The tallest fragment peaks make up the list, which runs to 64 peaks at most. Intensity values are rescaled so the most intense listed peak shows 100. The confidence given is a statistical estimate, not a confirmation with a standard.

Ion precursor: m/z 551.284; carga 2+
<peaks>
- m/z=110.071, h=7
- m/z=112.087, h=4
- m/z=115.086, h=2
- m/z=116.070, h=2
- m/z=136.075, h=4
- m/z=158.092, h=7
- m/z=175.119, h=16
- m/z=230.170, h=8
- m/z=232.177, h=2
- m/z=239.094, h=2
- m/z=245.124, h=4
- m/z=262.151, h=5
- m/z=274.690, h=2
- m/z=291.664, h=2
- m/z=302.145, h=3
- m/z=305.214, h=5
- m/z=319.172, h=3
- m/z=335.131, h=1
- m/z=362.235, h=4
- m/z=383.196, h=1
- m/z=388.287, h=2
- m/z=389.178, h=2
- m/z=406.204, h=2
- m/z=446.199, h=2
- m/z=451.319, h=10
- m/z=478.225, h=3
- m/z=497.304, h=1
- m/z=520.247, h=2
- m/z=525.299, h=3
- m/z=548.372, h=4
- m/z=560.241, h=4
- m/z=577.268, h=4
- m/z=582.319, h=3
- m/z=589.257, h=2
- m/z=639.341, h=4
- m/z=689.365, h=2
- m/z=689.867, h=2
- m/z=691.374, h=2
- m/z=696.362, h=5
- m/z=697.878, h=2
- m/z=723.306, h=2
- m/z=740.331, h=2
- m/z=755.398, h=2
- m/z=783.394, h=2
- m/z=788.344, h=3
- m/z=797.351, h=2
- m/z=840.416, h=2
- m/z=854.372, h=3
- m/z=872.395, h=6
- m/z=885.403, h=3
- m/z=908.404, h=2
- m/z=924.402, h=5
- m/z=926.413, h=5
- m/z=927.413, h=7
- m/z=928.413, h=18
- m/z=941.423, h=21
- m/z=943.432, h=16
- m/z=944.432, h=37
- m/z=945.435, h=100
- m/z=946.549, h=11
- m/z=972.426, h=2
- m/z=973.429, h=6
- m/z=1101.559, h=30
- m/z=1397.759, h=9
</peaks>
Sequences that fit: {"[TMTpro]-GYGGGSGSR": "99%"}
Molecular formula: C39[13C]7H73N13[15N]2O16; Organism: Homo sapiens; Observed mass: 1100.553 Da; Specificity: one end was not made by the enzyme; Residues the ladder does not order: none
Marked peaks:
- 175.119: y1+
- 262.151: y2+
- 319.172: y3+
- 406.204: y4+
- 520.247: y6+
- 577.268: y7+
- 740.331: y8+
- 362.235: b1+
- 525.299: b2+
- 582.319: b3+
- 639.341: b4+
- 696.362: b5+
- 783.394: b6+
- 840.416: b7+
- 158.092: y1-NH3+
- 245.124: y2-NH3+
- 302.145: y3-NH3+
- 389.178: y4-NH3+
- 446.199: y5-NH3+
- 560.241: y7-NH3+
- 723.306: y8-NH3+
- 497.304: a2+
- 755.398: a6+
- 1101.559: precursor+
- 112.087: imm(R-NH3)
- 136.075: imm(Y)
- 305.214: intact tag

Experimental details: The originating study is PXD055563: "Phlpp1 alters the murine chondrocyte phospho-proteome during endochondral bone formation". Taxonomy: Mus musculus. Recorded for this sample: material: chondrocytes; extract: total protein (unenriched); fraction: 09. Digested with trypsin. Tandem mass spectra were obtained on Orbitrap Fusion Lumos.